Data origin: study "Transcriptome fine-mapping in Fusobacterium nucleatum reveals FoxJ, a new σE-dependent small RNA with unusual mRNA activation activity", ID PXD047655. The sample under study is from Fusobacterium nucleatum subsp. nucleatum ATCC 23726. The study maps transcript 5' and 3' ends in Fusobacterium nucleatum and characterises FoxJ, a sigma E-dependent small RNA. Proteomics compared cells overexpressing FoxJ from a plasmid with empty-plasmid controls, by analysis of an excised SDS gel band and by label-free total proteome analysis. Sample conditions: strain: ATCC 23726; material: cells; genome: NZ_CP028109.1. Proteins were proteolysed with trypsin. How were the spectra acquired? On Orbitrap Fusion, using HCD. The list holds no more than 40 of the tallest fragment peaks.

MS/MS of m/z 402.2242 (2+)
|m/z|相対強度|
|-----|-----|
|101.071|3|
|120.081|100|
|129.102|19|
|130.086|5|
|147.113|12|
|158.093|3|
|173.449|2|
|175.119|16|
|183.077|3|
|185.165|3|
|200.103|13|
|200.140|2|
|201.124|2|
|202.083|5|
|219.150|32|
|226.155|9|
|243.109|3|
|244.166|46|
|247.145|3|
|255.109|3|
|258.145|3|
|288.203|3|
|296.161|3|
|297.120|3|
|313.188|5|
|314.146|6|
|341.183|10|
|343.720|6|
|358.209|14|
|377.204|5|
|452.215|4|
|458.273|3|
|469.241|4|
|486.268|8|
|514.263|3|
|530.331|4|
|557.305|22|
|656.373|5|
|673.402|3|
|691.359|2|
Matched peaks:
y1 +K	147.113
y2 +P	244.166
y3 +N	358.209
y4 +Q	486.268
y5 +A	557.305
y6 +V	656.373
b2 +FV	247.145
y1-18	129.102
y1-17	130.086
y2-18	226.155
y3-17	341.183
y4-17	469.241
a2	219.150
internal-AQ	200.103
internal-QN	243.109
internal-AQN	314.146
immonium Q	101.071
immonium F	120.081
Peptide: FVAQNPK
P(correct): 0.99
Molecular formula: C37H58N10O10; Calculated mass: 802.4337 Da; Matched intensity: 79%; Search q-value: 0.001; Protein match: BMC domain protein (eutL, D5RF36); Order not fixed by the main ion series: none